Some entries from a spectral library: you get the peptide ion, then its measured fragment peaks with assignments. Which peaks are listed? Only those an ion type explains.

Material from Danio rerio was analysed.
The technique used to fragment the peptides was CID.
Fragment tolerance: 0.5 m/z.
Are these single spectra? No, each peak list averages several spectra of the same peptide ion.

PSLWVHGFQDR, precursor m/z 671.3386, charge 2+
418.00:13 <y3>
484.00:19 <b4>
565.00:22 <y4>
579.20:19 <y9^2>
583.20:19 <b5>
622.20:62 <y5>
662.20:78 <precursor-H2O^2>
720.20:39 <b6>
721.20:12 <b6+i>
759.20:100 <y6>
760.20:42 <y6+i>
858.20:42 <y7>
859.20:23 <y7+i>
1044.20:21 <y8>
1167.40:23 <b10>
1168.40:14 <b10+i>
How sure: 99%